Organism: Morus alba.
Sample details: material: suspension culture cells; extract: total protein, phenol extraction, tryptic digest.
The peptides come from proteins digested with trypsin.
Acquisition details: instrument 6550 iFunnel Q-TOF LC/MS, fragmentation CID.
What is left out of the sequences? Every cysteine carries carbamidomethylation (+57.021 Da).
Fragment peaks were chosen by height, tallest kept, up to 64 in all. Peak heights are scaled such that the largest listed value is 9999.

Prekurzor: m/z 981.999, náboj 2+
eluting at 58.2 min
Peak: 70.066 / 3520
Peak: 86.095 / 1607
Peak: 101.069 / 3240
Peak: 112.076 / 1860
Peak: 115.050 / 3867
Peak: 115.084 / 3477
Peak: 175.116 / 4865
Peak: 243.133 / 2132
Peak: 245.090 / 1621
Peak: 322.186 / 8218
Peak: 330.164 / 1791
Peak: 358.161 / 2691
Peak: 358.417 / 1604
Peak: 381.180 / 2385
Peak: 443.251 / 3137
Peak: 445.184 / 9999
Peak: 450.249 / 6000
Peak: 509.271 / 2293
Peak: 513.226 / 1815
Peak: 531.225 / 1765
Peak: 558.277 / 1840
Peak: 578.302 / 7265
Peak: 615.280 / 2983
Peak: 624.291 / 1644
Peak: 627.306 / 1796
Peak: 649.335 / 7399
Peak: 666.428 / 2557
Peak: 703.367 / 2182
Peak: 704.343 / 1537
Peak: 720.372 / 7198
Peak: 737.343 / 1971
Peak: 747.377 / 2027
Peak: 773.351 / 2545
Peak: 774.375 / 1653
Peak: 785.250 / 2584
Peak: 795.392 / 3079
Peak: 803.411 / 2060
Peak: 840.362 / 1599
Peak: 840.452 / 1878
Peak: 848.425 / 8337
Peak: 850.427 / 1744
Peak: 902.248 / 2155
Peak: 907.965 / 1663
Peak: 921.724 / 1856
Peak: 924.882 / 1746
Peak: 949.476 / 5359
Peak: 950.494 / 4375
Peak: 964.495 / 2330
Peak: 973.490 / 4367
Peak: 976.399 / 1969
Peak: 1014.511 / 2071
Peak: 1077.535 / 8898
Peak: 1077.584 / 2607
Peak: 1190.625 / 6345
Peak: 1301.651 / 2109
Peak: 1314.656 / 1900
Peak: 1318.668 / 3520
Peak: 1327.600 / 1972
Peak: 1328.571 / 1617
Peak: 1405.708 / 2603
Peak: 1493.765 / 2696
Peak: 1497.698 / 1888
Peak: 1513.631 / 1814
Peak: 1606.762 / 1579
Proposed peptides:
- IEDLSSQLQTQAAQQFR 0.99
Modified residues: none
Formula: C83H135N25O30
Calculated mass: 1961.9807 Da
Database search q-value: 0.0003
Source protein: Nascent polypeptide-associated complex subunit alpha-like protein 2 (L484_002597, W9RT39)
Residues: 138-154
Labelled peaks:
m/z 86.095: immonium L/I
m/z 101.069: immonium Q
m/z 175.116: y_1
m/z 243.133: b_2
m/z 322.186: y_2
m/z 330.164: a_3
m/z 358.161: b_3
m/z 450.249: y_3
m/z 558.277: b_5
m/z 578.302: y_4
m/z 627.306: b_6-H2O
m/z 649.335: y_5
m/z 703.367: y_12++
m/z 720.372: y_6
m/z 803.411: y_14++
m/z 848.425: y_7
m/z 949.476: y_8
m/z 973.490: parent-NH3++
m/z 1014.511: b_9
m/z 1077.535: y_9
m/z 1190.625: y_10
m/z 1301.651: y_11-NH3
m/z 1314.656: b_12
m/z 1318.668: y_11
m/z 1405.708: y_12